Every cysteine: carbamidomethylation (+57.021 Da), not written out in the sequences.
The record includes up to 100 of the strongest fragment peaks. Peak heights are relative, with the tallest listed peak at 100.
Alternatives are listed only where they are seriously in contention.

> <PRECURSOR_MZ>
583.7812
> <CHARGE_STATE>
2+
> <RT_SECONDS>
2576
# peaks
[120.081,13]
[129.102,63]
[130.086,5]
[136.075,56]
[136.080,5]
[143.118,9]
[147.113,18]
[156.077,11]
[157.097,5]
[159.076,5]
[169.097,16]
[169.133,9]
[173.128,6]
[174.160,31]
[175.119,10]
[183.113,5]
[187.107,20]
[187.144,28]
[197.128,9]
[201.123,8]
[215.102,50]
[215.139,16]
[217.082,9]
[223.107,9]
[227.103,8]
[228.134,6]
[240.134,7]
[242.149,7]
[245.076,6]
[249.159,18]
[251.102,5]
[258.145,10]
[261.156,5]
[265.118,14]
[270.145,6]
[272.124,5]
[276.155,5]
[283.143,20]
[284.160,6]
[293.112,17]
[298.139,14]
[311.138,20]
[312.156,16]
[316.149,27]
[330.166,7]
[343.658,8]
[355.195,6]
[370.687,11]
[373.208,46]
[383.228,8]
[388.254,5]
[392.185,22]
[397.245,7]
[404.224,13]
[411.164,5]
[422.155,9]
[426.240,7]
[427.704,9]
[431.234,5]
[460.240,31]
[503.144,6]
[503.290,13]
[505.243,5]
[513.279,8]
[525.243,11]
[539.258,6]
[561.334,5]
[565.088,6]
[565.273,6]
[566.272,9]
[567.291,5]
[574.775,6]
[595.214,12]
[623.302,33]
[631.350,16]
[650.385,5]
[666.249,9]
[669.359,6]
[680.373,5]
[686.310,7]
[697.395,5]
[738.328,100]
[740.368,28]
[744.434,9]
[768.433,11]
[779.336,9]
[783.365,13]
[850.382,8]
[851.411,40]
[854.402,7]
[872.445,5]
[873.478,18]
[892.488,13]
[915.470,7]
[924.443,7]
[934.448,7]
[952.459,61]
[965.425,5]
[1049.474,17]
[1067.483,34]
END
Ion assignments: y1 (147.113) | y2 (276.155) | y3 (373.208) | y4 (460.240) | y5 (623.302) | y5++ (312.156) | y6 (738.328) | y7 (851.411) | y8 (952.459) | y9 (1067.483) | b2 (215.102) | b3 (316.149) | y1-H2O (129.102) | y1-NH3 (130.086) | y2-H2O (258.145) | y3-H2O (355.195) | y8-H2O (934.448) | y9-H2O (1049.474) | y9-H2O++ (525.243) | b3-H2O (298.139) | a2 (187.107) | parent-H2O++ (574.775) | int. TL-CO (187.144) | int. TL-H2O (197.128) | int. TL (215.139) | int. DT (217.082) | int. YS-CO (223.107) | int. PE (227.103) | int. YS (251.102) | int. DTL (330.166) | Imm-Y (136.075)
Proposed sequence: VDTLDYSPEK
Confidence: near certain
Molecular formula: C51H79N11O20 | Theoretical neutral mass: 1165.5503 Da | Bonds covered: 9 of 9 | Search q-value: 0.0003 | Species: Candida albicans | Neutral mass: 1165.548 Da | Residues whose order the peaks leave open: none

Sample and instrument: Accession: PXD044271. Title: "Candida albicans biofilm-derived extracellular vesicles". The sample was taken from Candida albicans. Conditions of this sample: strain: SC5314; material: biofilm-derived extracellular vesicles; medium: RPMI 1640 with HEPES; time: 48 h biofilm growth. The sample was digested using trypsin. Instrument for these spectra: Q Exactive HF.